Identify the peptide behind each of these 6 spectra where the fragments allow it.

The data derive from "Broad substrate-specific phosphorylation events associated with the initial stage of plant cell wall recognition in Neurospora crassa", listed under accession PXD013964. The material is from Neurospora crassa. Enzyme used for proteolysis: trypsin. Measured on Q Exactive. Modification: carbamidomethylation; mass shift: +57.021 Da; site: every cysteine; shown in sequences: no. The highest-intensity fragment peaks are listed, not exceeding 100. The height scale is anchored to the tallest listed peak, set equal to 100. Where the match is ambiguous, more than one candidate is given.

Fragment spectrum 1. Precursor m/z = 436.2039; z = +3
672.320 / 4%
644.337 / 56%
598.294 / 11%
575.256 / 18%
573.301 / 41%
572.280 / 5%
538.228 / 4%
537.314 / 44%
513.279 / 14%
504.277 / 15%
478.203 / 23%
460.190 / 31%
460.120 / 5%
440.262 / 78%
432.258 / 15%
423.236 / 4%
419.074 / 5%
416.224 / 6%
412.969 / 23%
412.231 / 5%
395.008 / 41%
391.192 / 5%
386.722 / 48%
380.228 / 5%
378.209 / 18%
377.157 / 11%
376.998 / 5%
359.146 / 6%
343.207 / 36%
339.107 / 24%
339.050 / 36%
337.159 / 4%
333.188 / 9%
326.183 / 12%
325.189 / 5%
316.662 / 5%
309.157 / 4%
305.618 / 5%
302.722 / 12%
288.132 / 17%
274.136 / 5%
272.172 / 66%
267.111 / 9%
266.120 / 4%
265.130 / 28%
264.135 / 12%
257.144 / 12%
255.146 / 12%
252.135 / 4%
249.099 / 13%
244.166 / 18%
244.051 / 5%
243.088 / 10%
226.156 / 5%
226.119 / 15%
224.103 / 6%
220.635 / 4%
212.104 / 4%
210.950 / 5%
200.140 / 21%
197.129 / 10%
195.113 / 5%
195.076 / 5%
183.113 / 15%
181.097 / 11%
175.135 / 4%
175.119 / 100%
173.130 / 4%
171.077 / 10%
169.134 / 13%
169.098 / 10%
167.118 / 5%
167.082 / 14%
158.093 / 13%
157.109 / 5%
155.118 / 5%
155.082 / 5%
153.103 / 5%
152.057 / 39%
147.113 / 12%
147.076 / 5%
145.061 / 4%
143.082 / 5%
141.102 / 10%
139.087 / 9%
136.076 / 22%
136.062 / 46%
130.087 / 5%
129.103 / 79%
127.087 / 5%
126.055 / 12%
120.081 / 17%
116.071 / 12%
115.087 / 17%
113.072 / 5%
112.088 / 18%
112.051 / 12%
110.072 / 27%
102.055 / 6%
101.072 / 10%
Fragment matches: 175.119 y1 +R | 343.207 y3 +PA | 440.262 y4 +P | 220.635 y4²⁺ | 537.314 y5 +P | 267.111 b2 +EH | 157.109 y1-H2O | 158.093 y1-NH3 | 326.183 y3-NH3 | 423.236 y4-NH3 | 249.099 b2-H2O | 377.157 b3-H2O | 478.203 b4-H3PO4 | 575.256 b5-H3PO4 | 288.132 b5-H3PO4²⁺ | 102.055 a1 | 101.072 imm Q | 110.072 imm H | 112.088 imm R-NH3
Putative IDs:
  EHQT(+79.97)PPPPPAR | 0.98
PTMs: phosphorylation on T4
Chemical formula: C54H84N17O19P
Cleavage: one end was not made by the enzyme
Residues whose order the peaks leave open: E1-H2, Q3-P6, P9-A10

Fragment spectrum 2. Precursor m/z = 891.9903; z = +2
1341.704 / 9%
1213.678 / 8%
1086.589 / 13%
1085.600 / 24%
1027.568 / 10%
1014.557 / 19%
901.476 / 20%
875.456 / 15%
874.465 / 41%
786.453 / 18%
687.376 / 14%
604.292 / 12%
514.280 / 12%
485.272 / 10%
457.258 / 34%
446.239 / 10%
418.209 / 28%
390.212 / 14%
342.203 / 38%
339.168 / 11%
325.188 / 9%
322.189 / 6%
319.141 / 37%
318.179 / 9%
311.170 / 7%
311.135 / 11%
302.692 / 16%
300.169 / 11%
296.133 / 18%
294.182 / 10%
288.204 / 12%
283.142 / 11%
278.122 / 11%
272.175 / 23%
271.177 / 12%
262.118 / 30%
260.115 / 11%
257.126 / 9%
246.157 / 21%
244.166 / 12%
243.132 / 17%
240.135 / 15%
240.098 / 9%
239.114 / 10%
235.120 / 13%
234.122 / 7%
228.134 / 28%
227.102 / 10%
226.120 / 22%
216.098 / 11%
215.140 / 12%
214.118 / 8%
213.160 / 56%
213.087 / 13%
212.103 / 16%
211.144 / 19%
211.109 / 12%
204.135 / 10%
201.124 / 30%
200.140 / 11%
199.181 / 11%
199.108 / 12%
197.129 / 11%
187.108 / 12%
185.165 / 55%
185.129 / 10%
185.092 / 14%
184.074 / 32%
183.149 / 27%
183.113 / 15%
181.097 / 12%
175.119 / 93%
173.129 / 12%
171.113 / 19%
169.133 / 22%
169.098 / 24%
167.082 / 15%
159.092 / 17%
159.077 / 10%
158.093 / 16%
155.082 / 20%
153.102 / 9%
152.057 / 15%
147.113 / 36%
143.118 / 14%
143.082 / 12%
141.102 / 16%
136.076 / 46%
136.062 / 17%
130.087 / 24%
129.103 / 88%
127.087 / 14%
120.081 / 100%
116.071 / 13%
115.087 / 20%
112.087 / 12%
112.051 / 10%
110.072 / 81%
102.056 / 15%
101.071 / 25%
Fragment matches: 175.119 y1 +R | 246.157 y2 +A | 446.239 y4 +AE | 687.376 y6 +IQ | 786.453 y7 +V | 901.476 y8 +D | 1014.557 y9 +L | 1085.600 y10 +A | 1341.704 y12 +QQ | 213.160 b2 +VL | 342.203 b3 +E | 158.093 y1-NH3 | 185.165 a2 | 101.071 imm Q | 102.056 imm E | 112.087 imm R-NH3
Putative IDs:
  VLEVQQALDVIQAEAR at M+1 | 0.99
PTMs: none
Chemical formula: C77H132N22O26
Residues whose order the peaks leave open: V1-L2, I11-Q12, A13-E14

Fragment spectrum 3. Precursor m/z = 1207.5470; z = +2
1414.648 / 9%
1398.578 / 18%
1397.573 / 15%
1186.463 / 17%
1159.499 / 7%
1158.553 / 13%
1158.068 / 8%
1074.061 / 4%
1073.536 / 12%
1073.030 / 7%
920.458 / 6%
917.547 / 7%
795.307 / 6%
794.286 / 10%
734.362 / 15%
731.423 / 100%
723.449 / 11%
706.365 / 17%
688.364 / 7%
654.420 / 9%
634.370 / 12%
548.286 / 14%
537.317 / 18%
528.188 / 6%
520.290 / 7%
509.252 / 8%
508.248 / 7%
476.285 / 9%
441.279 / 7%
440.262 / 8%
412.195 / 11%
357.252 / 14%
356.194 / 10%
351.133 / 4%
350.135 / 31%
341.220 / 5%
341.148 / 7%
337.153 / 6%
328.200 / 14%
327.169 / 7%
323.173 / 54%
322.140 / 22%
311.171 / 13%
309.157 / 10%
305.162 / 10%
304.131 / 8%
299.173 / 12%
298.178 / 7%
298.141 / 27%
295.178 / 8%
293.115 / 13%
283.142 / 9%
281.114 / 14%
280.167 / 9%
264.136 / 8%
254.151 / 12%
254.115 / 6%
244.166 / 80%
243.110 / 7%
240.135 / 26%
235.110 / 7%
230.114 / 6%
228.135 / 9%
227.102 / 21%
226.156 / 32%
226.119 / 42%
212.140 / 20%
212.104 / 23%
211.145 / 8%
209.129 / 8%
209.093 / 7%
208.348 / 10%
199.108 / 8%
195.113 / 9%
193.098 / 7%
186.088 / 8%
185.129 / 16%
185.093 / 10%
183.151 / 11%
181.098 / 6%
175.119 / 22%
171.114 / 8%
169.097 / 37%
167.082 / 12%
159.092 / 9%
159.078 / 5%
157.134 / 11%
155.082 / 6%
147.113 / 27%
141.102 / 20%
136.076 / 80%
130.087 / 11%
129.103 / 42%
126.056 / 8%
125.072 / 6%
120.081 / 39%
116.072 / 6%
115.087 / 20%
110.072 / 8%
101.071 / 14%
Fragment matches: 147.113 y1 +K | 244.166 y2 +P | 357.252 y3 +L | 654.420 y6 +PSL | 794.286 b6 | 1186.463 b10 | 1397.573 b12 +PN | 129.103 y1-H2O | 130.087 y1-NH3 | 226.156 y2-H2O | 723.449 y7-H3PO4 | 917.547 y9-H3PO4 | 136.076 imm Y | 1398.578 b12+i
Putative IDs:
  YDDREDYSAAPNPPS(+79.97)PSLLPK at M+2 | 0.85
  another sequence or form | 0.15
PTMs: phosphorylation on S15
Chemical formula: C103H155N26O39P
Residues whose order the peaks leave open: Y1-D6, Y7-A10, P11-N12, P13-S15, P16-L18

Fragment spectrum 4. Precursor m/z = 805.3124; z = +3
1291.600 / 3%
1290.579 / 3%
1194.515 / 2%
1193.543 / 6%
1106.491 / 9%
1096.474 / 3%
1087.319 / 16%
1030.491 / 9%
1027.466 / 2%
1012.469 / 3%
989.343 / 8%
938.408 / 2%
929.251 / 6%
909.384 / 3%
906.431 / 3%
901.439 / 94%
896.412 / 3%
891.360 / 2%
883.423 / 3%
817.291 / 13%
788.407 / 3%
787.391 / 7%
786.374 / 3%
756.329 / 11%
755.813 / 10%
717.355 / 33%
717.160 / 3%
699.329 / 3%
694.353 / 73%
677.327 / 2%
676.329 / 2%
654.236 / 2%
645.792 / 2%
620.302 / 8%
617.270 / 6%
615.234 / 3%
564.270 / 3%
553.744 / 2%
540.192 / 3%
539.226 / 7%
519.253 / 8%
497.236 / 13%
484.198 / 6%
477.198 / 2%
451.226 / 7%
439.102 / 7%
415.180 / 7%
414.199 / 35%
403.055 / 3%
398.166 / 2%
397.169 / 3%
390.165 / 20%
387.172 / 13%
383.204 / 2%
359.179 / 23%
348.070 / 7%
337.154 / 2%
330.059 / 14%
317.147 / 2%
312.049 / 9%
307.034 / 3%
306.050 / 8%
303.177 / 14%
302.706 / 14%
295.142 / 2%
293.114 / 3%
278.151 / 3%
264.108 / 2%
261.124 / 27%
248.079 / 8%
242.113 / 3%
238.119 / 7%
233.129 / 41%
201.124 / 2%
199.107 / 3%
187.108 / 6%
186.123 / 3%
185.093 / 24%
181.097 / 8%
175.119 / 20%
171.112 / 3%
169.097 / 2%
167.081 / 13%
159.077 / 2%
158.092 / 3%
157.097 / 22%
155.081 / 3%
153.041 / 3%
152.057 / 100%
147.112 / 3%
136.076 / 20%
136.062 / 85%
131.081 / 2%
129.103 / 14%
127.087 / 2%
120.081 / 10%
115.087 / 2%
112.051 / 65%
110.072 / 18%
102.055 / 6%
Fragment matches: 175.119 y1 +R | 303.177 y2 +Q | 519.253 y4 +SE | 620.302 y5 +T | 717.355 y6 +P | 359.179 y6²⁺ | 901.439 y8 +PS | 451.226 y8²⁺ | 1030.491 y9 +E | 1193.543 y10 +Y | 1290.579 y11 +P | 645.792 y11²⁺ | 540.192 b4 | 158.092 y1-NH3 | 699.329 y6-H2O | 786.374 y7-H2O | 883.423 y8-H2O | 1012.469 y9-H2O | 755.813 y13-H2O²⁺ | 102.055 a1 | 390.165 internal-PYE | 415.180 internal-PTSE | 477.198 internal-YEPS | 136.076 imm Y
Putative IDs:
  ERSS(+79.97)DETAS(+79.97)PYEPSPTSEQR at M+1 | 0.35
  ERS(+79.97)SDETAS(+79.97)PYEPSPTSEQR at M+1 | 0.30
  ERSSDET(+79.97)AS(+79.97)PYEPSPTSEQR at M+1 | 0.20
  another sequence or form | 0.15
Positional isomers that this scan does not fully resolve.

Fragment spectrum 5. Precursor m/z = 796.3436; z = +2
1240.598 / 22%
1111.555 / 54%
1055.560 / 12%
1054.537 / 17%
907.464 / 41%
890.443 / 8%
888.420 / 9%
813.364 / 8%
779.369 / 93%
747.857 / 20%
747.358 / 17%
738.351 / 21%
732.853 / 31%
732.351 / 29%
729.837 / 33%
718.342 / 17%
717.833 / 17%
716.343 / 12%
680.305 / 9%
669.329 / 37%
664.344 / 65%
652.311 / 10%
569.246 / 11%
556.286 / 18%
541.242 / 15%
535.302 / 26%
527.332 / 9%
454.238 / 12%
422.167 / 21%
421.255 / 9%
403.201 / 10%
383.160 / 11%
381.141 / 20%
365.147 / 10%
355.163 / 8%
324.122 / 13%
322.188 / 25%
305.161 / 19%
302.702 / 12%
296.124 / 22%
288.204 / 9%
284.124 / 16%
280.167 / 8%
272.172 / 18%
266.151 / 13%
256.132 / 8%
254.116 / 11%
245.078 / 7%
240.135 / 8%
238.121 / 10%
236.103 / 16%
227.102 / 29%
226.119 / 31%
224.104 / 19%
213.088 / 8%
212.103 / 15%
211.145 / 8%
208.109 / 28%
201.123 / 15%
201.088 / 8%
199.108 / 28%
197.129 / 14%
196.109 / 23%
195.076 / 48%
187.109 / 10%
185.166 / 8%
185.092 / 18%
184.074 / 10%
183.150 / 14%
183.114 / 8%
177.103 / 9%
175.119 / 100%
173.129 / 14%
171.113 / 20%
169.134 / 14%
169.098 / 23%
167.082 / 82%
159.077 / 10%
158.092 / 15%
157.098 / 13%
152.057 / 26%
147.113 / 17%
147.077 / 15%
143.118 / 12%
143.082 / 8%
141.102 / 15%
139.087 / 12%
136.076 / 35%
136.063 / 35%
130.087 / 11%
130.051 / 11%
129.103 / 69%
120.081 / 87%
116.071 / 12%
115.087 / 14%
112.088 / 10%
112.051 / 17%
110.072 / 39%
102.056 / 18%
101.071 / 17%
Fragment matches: 175.119 y1 +R | 322.188 y2 +F | 421.255 y3 +V | 535.302 y4 +N | 664.344 y5 +E | 779.369 y6 +D | 907.464 y7 +K | 454.238 y7²⁺ | 1054.537 y8 +F | 1111.555 y9 +G | 556.286 y9²⁺ | 1240.598 y10 +E | 669.329 y11²⁺ +P | 158.092 y1-NH3 | 305.161 y2-NH3 | 890.443 y7-NH3 | 254.116 b3-H3PO4 | 383.160 b4-H3PO4 | 747.358 parent-H3PO4²⁺ | 284.124 internal-PEG | 102.056 imm E | 112.088 imm R-NH3 | 120.081 imm F | 747.857 parent-H3PO4²⁺+i
Putative IDs:
  SS(+79.97)PEGFKDENVFR | 0.90
  S(+79.97)SPEGFKDENVFR | 0.05
Positional isomers that this scan does not fully resolve.
PTMs: phosphorylation on S2
Chemical formula: C66H99N18O26P
Cleavage: one end was not made by the enzyme
Residues whose order the peaks leave open: S1-S2

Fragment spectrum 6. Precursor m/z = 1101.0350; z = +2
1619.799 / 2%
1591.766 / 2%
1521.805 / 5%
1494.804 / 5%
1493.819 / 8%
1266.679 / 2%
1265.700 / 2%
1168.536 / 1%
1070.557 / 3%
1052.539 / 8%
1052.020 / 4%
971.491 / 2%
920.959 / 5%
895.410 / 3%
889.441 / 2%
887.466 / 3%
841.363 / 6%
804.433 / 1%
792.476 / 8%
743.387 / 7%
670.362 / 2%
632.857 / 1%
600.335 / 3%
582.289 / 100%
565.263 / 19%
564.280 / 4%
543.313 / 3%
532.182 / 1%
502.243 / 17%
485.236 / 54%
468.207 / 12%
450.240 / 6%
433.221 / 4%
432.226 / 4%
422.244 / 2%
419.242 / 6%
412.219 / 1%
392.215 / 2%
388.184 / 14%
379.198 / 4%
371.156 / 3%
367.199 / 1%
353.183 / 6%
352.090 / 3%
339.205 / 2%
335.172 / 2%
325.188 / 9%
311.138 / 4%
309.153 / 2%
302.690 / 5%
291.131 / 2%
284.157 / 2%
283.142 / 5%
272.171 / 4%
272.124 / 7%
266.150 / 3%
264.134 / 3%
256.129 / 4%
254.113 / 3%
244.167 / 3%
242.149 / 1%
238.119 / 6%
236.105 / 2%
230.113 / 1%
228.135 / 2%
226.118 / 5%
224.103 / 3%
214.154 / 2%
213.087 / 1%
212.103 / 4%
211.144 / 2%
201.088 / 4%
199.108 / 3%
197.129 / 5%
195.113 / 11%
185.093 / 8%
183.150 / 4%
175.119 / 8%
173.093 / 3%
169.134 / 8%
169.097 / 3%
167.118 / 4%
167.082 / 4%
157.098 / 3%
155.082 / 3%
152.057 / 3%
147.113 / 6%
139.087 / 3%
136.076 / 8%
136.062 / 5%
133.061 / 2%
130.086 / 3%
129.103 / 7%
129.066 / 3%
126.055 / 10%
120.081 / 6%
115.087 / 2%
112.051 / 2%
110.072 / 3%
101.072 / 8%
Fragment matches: 133.061 y1 +N | 291.131 y3 +SA | 388.184 y4 +P | 485.236 y5 +P | 582.289 y6 +P | 433.221 b3 +RFE | 895.410 b7 | 1619.799 b14 | 371.156 y4-NH3 | 468.207 y5-NH3 | 564.280 y6-H2O | 565.263 y6-NH3 | 889.441 y9-NH3 | 502.243 b4-H3PO4 | 1521.805 b14-H3PO4 | 155.082 internal-TA-H2O | 157.098 internal-PS-CO | 167.082 internal-PS-H2O | 167.118 internal-PP-CO | 169.134 internal-PV-CO | 173.093 internal-TA | 183.150 internal-PL-CO | 185.093 internal-PS | 195.113 internal-PP | 197.129 internal-PV | 211.144 internal-PL | 212.103 internal-NP | 238.119 internal-PSA-H2O | 256.129 internal-PSA | 325.188 internal-NPL | 353.183 internal-PPSA | 379.198 internal-PPPS | 422.244 internal-NPLP | 120.081 imm F
Putative IDs:
  RFES(+79.97)PVVETAVNPLPPPSAN | 0.80
  RFESPVVET(+79.97)AVNPLPPPSAN | 0.05
Positional isomers that this scan does not fully resolve.